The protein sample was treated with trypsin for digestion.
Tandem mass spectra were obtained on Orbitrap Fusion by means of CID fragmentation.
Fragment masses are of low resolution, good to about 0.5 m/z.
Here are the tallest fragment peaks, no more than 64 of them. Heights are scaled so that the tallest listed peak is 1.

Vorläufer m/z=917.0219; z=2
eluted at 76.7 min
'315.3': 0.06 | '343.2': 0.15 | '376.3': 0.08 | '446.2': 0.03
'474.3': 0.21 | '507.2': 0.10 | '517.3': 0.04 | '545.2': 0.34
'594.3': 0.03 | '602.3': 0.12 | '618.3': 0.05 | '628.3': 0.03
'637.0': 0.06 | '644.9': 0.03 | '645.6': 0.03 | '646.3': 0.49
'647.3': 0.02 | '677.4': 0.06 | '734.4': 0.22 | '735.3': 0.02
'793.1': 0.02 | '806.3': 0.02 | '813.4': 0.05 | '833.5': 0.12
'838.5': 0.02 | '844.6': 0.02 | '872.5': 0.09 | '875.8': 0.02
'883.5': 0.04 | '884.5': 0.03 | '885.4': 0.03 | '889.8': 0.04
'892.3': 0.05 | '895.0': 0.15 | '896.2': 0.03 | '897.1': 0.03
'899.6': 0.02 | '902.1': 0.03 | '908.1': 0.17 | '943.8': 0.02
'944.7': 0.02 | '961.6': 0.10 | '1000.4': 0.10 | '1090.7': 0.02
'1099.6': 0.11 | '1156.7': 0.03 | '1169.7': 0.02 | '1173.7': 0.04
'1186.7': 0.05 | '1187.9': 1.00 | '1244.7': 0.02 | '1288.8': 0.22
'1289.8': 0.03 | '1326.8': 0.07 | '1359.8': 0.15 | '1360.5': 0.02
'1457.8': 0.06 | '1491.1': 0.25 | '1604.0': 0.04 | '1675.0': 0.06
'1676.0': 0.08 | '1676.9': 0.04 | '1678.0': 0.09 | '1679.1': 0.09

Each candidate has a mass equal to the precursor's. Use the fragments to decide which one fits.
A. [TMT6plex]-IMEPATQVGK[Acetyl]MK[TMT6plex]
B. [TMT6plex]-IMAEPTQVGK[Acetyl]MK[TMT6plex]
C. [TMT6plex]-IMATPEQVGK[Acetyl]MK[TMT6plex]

C ([TMT6plex]-IMATPEQVGK[Acetyl]MK[TMT6plex]). Looking at matched b and y ions, we get 16 for A, 19 for B and 23 for C.

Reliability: 99%
Ion assignments: 1187.9 y8 | 646.3 b4 | 545.2 b3 | 734.4 y4 | 1288.8 y9 | 474.3 b2 | 908.1 p-H2O²⁺ | 343.2 b1 | 1359.8 y10 | 833.5 y5 | 1099.6 b8 | 507.2 y2 | 1000.4 b7 | 961.6 y6 | 872.5 b6 | 376.3 y1 | 1326.8 b10 | 315.3 a1 | 677.4 y3 | 1457.8 b11 | 618.3 a4 | 517.3 a3 | 628.3 b4-H2O | 594.3 y8²⁺ | 1156.7 b9 | 1289.8 y9 13C | 644.9 y9²⁺ | 446.2 a2 | 647.3 b4 13C | 944.7 y6-NH3 | 1090.7 y7 | 1169.7 y8-H2O | 735.3 y4 13C